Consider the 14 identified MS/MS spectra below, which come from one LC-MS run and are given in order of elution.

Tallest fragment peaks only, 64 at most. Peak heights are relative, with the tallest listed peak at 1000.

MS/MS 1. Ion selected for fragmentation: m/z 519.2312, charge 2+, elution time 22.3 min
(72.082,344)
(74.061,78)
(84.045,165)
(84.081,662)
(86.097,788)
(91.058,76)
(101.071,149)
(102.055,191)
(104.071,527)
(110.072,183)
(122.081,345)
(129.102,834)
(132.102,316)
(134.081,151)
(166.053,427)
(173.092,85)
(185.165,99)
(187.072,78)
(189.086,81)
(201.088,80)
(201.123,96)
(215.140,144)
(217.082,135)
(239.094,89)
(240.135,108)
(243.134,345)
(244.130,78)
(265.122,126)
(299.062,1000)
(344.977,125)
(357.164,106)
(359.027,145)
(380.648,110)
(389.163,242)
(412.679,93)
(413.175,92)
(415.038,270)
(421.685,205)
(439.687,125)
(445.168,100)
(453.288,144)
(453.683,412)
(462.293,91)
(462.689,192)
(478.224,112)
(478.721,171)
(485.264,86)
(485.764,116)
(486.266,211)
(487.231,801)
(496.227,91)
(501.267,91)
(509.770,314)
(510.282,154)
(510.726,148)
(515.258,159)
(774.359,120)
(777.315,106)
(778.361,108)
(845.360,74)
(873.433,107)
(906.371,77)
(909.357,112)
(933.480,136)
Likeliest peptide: KDRDM[+15.9949]DEL - secure
What each peak is: y1 +L (132.10) | y7 (909.36) | b2 +KD (244.13) | b4 +RD (515.26) | b6 +M[+15.9949]D (777.32) | b6^2+ (389.16) | b7 +E (906.37) | b7^2+ (453.68) | y2-18 (243.13) | y7-64 (845.36) | b6-17^2+ (380.65) | b7-17^2+ (445.17) | parent-64^2+ (487.23) | parent-17^2+ (510.73) | imm E-18 (84.05) | imm K-17 (84.08) | imm L/I (86.10) | imm E (102.06)

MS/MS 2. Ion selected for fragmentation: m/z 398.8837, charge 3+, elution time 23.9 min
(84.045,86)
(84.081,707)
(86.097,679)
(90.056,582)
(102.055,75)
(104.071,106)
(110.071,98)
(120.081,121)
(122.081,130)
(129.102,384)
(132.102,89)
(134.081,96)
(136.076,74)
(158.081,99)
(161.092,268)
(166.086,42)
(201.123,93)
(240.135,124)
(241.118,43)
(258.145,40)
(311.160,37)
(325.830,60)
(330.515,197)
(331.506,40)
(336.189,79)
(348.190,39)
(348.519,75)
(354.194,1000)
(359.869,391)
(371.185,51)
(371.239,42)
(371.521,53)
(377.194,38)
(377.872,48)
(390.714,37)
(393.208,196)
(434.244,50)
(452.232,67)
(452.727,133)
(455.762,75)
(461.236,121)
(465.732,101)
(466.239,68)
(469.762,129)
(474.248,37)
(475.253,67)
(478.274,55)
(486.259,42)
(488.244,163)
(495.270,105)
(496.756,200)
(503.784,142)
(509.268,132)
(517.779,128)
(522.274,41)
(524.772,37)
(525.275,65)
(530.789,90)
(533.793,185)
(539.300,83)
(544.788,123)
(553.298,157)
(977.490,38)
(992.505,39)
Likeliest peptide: KEKYEKDIAA - probable
What each peak is: y1 +A (90.06) | y2 +A (161.09) | b2 +KE (258.15) | b7^2+ (461.24) | b8^2+ +I (517.78) | b9^2+ +A (553.30) | y9-18^2+ (524.77) | b2-18 (240.14) | b2-17 (241.12) | b7-18^2+ (452.23) | b7-17^2+ (452.73) | b8-17^2+ (509.27) | b9-17^2+ (544.79) | parent-17^3+ (393.21) | EKDI internal (486.26) | imm E-18 (84.05) | imm K-17 (84.08) | imm L/I (86.10) | imm E (102.06) | imm Y (136.08)

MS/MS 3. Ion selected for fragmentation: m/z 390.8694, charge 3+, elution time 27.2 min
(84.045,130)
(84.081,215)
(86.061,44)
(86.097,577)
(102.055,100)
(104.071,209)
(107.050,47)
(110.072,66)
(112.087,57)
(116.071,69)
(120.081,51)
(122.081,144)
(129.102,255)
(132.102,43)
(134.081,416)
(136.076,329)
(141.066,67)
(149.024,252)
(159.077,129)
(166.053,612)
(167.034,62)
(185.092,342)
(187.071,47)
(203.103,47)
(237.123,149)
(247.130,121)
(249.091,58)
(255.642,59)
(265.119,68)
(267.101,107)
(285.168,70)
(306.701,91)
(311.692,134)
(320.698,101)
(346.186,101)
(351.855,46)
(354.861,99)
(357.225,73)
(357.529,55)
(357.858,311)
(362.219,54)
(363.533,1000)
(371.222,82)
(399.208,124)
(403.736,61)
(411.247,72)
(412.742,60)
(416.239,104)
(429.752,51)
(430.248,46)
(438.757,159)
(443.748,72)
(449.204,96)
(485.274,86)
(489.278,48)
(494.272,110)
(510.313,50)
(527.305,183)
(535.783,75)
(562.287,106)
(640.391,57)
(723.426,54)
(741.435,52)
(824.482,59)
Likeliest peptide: RQNKLTYTM[+15.9949] - secure
What each peak is: y1 +M[+15.9949] (166.05) | y2 +T (267.10) | b2 +RQ (285.17) | b3 +N (399.21) | b4 +K (527.31) | b5 +L (640.39) | b5^2+ (320.70) | b6 +T (741.44) | b6^2+ (371.22) | y1-64 (102.06) | y2-64 (203.10) | y2-18 (249.09) | b2-18^2+ (134.08) | b4-17^2+ (255.64) | b5-18^2+ (311.69) | b6-18 (723.43) | b6-18^2+ (362.22) | b7-18^2+ (443.75) | b8-18^2+ (494.27) | imm Q-17 (84.05) | imm K-17 (84.08) | imm L/I (86.10) | imm R-17 (112.09) | imm Y (136.08)

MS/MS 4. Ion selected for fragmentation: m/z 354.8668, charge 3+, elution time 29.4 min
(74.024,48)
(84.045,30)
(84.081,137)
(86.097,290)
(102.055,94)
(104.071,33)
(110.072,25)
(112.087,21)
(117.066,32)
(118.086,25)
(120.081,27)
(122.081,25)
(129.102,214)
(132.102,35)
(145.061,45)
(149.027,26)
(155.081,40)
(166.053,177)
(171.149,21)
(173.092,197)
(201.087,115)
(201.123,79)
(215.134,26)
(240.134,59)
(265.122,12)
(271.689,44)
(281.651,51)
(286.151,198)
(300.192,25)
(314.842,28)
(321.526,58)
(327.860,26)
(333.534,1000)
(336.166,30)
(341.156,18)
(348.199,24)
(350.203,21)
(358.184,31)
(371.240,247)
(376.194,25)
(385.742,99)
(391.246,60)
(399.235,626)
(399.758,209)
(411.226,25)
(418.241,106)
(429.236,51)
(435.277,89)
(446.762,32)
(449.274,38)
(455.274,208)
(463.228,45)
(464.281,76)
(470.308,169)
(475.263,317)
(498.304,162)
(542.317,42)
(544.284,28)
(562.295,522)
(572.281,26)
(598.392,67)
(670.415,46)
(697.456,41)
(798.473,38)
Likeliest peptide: AEKKIEVVM[+15.9949] - probable
What each peak is: y1 +M[+15.9949] (166.05) | y2 +V (265.12) | b2 +AE (201.09) | b6^2+ (350.20) | b7 +V (798.47) | b8^2+ +V (449.27) | y2-64 (201.12) | y3-64 (300.19) | y4-64 (429.24) | y5-64 (542.32) | y6-64 (670.42) | a2 (173.09) | parent-64^3+ (333.53) | imm E-18 (84.05) | imm K-17 (84.08) | imm L/I (86.10) | imm E (102.06)

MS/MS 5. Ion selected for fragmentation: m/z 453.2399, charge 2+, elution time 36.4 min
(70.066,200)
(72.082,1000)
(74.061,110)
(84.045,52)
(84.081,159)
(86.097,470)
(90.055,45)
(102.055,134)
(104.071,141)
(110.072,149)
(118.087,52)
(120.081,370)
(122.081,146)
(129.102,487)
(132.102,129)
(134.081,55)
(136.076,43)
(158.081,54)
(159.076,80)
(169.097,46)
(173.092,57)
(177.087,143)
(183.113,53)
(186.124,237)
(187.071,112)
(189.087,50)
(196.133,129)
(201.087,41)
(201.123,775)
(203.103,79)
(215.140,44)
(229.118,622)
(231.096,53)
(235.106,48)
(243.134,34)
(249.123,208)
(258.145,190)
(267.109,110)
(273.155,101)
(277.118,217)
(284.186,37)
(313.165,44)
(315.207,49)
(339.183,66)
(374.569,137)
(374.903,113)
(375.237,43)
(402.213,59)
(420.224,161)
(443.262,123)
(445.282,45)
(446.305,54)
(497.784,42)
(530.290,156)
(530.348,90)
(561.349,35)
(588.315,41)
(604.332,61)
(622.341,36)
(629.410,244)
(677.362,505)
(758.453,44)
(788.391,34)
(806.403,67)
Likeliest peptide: VEFSGKPAA - secure
What each peak is: y1 +A (90.06) | y3 +PA (258.15) | y5 +GK (443.26) | y6 +S (530.29) | y7 +F (677.36) | y7^2+ (339.18) | y8 +E (806.40) | b2 +VE (229.12) | y8-18 (788.39) | a2 (201.12) | PA internal (169.10) | GK internal (186.12) | FS internal (235.11) | EF-28 internal (249.12) | SGK internal (273.16) | EF internal (277.12) | FSGK internal (420.22) | imm P (70.07) | imm V (72.08) | imm E-18 (84.05) | imm K-17 (84.08) | imm E (102.06) | imm F (120.08)

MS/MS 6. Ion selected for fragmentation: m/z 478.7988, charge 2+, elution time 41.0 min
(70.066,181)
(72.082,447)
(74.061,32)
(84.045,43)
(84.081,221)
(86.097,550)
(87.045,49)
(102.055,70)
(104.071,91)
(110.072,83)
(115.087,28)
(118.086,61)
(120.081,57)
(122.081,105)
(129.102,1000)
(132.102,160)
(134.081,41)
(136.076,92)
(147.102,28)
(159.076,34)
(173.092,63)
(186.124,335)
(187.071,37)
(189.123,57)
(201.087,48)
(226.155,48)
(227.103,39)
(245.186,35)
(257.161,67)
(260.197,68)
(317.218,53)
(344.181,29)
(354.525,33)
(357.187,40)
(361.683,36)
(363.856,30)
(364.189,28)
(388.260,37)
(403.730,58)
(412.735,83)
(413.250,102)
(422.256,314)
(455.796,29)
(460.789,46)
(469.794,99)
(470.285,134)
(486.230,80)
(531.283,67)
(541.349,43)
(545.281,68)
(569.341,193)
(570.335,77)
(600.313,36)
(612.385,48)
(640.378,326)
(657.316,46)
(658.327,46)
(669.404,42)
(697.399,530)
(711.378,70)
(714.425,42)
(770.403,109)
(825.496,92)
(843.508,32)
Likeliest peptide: AERLVAGKL - secure
What each peak is: y1 +L (132.10) | y2 +K (260.20) | y3 +G (317.22) | y4 +A (388.26) | b2 +AE (201.09) | b3 +R (357.19) | b5 +LV (569.34) | b6 +A (640.38) | b7 +G (697.40) | b8 +K (825.50) | b8^2+ (413.25) | a2 (173.09) | a5 (541.35) | a6 (612.39) | a7 (669.40) | parent-18^2+ (469.79) | parent-17^2+ (470.29) | GK internal (186.12) | AGK internal (257.16) | imm V (72.08) | imm E-18 (84.05) | imm K-17 (84.08) | imm L/I (86.10) | imm E (102.06)

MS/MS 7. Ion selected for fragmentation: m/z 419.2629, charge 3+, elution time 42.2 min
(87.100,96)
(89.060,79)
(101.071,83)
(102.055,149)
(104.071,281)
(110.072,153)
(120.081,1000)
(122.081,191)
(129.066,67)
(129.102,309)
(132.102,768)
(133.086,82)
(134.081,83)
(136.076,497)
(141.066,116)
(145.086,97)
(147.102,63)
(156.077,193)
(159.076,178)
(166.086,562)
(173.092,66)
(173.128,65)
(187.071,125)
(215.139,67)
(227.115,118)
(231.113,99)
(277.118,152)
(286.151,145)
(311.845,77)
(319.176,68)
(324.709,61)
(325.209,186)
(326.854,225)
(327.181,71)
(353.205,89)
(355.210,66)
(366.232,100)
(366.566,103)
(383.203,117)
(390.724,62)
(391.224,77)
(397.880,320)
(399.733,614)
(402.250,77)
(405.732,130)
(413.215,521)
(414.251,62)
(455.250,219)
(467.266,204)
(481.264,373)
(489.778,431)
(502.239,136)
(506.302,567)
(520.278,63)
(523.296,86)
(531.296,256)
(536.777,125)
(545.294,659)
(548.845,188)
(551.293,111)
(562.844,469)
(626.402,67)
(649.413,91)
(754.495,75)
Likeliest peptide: REKVIKGAEIL - secure
What each peak is: y1 +L (132.10) | b2 +RE (286.15) | b3 +K (414.25) | b5 +VI (626.40) | b6 +K (754.50) | b9^2+ +GAE (506.30) | b10^2+ +I (562.84) | imm E (102.06)

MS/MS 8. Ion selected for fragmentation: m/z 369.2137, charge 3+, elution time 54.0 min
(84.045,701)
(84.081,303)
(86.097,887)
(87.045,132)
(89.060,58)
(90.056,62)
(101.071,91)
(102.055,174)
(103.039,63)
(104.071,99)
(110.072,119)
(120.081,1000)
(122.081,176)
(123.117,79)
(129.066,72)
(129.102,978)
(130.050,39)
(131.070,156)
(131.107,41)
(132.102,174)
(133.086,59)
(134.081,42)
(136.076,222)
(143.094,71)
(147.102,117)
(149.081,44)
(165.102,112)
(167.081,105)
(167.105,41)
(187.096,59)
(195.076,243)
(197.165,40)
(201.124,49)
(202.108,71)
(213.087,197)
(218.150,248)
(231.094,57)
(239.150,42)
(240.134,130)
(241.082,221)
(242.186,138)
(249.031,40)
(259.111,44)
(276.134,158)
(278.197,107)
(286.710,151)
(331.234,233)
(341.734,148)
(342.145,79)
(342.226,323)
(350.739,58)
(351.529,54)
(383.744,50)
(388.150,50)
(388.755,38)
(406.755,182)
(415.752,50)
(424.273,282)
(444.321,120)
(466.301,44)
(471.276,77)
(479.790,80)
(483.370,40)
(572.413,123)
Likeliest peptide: EEFQKILKA - secure
What each peak is: y1 +A (90.06) | y2 +K (218.15) | y3 +L (331.23) | y4 +I (444.32) | y5 +K (572.41) | y5^2+ (286.71) | y6^2+ +Q (350.74) | y7^2+ +F (424.27) | y2-17 (201.12) | y5-17^2+ (278.20) | y6-17^2+ (342.23) | y8-18^2+ (479.79) | b2-18 (241.08) | b3-18 (388.15) | a1 (102.06) | a2 (231.09) | KI internal (242.19) | FQ internal (276.13) | imm E-18 (84.05) | imm K-17 (84.08) | imm L/I (86.10) | imm Q (101.07) | imm F (120.08)

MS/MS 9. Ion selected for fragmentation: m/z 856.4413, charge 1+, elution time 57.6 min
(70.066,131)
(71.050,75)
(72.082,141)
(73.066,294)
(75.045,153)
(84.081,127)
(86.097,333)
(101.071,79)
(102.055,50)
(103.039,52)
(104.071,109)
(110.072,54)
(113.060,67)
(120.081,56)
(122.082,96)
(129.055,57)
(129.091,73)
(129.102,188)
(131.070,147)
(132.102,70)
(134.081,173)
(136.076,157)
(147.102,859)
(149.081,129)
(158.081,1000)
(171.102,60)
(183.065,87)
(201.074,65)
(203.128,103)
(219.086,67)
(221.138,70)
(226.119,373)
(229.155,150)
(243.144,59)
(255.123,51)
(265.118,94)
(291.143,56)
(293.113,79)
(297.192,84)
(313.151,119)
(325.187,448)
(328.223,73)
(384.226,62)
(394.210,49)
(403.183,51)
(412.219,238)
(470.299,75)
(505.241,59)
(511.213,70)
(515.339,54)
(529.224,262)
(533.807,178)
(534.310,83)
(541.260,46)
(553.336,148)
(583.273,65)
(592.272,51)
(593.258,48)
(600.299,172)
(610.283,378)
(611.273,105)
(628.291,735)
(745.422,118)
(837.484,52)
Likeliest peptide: SESPQVPL - secure
What each peak is: y1 +L (132.10) | y2 +P (229.16) | y3 +V (328.22) | y5 +PQ (553.34) | b5 (529.22) | b6 +V (628.29) | b5-18 (511.21) | b6-18 (610.28) | b6-17 (611.27) | a6 (600.30) | SPQ internal (313.15) | PQV internal (325.19) | SPQV internal (412.22) | imm P (70.07) | imm V (72.08) | imm L/I (86.10) | imm Q (101.07) | imm E (102.06)

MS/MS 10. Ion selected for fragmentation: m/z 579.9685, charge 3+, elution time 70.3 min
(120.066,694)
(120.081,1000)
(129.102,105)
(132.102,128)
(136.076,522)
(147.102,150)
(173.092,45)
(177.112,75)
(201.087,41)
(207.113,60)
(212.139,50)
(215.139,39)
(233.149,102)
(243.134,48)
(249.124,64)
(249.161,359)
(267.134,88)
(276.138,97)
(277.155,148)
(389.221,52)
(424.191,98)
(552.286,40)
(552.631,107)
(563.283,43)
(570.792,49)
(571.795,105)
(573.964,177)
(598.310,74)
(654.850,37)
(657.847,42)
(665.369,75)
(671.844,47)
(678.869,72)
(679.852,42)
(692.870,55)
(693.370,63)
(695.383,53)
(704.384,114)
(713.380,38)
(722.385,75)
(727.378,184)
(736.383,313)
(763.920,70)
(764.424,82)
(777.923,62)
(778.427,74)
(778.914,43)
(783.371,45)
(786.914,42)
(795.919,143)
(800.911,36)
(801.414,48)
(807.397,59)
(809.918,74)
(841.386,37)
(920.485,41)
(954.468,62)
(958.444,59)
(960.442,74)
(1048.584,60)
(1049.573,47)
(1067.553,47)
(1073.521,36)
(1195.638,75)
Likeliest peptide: YLM[+15.9949]KILTERGYSFT - secure
What each peak is: y1 +T (120.07) | y2 +F (267.13) | y8 (960.44) | y9 +L (1073.52) | b2 +YL (277.16) | b3 +M[+15.9949] (424.19) | b4 +K (552.29) | b5 +I (665.37) | b11^2+ (692.87) | b12^2+ +S (736.38) | b13^2+ +F (809.92) | y2-18 (249.12) | y7-18 (841.39) | y13-18^2+ (778.91) | b12-18^2+ (727.38) | b13-18^2+ (800.91) | b13-17^2+ (801.41) | a2 (249.16) | parent-18^3+ (573.96) | LT internal (215.14) | M[+15.9949]K internal (276.14) | LM[+15.9949]K internal (389.22) | imm F (120.08) | imm Y (136.08) | b11^2+ isotope (693.37)

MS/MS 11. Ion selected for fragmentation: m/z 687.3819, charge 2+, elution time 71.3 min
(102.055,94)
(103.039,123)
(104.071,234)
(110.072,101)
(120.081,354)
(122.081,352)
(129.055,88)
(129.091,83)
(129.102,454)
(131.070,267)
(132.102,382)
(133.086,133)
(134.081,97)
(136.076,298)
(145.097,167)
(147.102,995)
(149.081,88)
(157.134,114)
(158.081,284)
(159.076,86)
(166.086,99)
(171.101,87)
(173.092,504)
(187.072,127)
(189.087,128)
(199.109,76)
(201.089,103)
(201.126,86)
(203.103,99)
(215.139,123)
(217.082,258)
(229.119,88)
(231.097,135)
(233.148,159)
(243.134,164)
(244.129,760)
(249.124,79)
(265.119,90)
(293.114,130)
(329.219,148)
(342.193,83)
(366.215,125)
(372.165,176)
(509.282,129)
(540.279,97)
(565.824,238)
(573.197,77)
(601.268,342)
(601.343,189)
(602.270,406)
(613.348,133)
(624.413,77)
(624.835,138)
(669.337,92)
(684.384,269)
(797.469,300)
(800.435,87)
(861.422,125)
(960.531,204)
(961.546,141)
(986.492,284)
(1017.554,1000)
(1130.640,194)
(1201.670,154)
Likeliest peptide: TAAIGYLAYKRF - secure
What each peak is: y1 +F (166.09) | y4 +YKR (613.35) | y5 +A (684.38) | y6 +L (797.47) | y7 +Y (960.53) | y8 +G (1017.55) | y8^2+ (509.28) | y9 +I (1130.64) | y9^2+ (565.82) | y10 +A (1201.67) | y10^2+ (601.34) | b2 +TA (173.09) | b3 +A (244.13) | a2 (145.10) | imm F (120.08) | imm Y (136.08)

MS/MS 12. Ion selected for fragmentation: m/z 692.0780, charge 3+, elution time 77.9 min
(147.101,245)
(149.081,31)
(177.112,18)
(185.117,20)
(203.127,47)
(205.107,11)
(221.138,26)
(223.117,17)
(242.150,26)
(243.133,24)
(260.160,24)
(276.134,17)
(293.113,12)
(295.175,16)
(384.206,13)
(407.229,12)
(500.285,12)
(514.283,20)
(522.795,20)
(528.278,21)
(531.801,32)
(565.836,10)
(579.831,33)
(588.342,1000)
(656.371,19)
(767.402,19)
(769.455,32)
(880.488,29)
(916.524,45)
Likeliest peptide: RTELRIFNKLTELQISL - probable
What each peak is: b5 (656.37) | b6 +I (769.46) | b7 +F (916.52) | b9^2+ +NK (579.83)

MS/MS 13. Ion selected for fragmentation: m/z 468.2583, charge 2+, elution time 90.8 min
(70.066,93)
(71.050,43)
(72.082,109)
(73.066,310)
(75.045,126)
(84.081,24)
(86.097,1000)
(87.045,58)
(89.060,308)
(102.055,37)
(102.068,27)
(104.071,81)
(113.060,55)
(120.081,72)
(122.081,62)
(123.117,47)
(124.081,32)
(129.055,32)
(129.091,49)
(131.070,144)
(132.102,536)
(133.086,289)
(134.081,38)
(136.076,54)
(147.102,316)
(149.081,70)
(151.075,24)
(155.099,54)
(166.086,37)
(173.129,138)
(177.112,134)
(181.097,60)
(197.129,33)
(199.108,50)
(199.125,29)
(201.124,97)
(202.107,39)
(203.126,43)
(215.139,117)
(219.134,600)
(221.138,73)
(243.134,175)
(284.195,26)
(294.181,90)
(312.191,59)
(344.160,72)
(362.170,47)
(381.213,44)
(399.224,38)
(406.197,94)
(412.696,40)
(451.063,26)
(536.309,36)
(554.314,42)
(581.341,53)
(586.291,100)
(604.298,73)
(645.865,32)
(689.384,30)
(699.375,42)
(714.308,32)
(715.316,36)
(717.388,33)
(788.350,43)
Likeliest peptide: LEYPTISL - secure
What each peak is: y1 +L (132.10) | y2 +S (219.13) | b2 +LE (243.13) | b3 +Y (406.20) | b5 +PT (604.30) | b6 +I (717.39) | y2-18 (201.12) | b5-18 (586.29) | b6-18 (699.38) | a2 (215.14) | a6 (689.38) | PT-18 internal (181.10) | PT internal (199.11) | PTI-18 internal (294.18) | PTI internal (312.19) | YPT-18 internal (344.16) | YPT internal (362.17) | PTIS internal (399.22) | imm P (70.07) | imm L/I (86.10) | imm E (102.06) | imm Y (136.08)

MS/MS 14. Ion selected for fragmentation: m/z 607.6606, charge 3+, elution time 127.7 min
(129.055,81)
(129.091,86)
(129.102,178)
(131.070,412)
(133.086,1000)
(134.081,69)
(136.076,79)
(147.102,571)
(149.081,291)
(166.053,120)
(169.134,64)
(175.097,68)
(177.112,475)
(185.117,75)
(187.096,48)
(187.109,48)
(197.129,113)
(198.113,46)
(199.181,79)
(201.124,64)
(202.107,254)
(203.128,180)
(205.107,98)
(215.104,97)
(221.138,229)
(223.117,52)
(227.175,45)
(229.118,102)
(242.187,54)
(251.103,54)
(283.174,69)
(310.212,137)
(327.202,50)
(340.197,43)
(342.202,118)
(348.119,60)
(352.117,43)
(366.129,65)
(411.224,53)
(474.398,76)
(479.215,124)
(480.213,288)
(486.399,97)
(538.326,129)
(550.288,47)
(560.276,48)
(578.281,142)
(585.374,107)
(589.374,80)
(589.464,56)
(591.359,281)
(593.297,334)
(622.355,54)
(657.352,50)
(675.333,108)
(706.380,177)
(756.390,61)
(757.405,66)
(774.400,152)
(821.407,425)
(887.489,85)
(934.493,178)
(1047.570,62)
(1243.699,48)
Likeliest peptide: VDSYLPVILDIIKGEM[+15.9949] - secure
What each peak is: y1 +M[+15.9949] (166.05) | y3 +GE (352.12) | y4 +K (480.21) | y5 +I (593.30) | y6 +I (706.38) | y7 +D (821.41) | y8 +L (934.49) | y9 +I (1047.57) | y11 +PV (1243.70) | y11^2+ (622.36) | b2 +VD (215.10) | b5 +SYL (578.28) | b6 +P (675.33) | b7 +V (774.40) | b8 +I (887.49) | y7-64 (757.41) | b5-18 (560.28) | b7-18 (756.39) | a2 (187.11) | a5 (550.29) | LPV internal (310.21) | ILD internal (342.20) | DSY-18 internal (348.12) | DSY internal (366.13) | DSYL internal (479.22) | PVILD internal (538.33) | imm Y (136.08)

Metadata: Species: Homo sapiens. Experimental condition: strain: HMy2.C1R transfected with HLA-B*40:02; material: B lymphoblastoid cells; extract: HLA class I-bound peptides (W6/32 immunoaffinity, acid elution). Proteolytic digestion was not part of the sample preparation. Note that the data were acquired on Q Exactive with HCD fragmentation.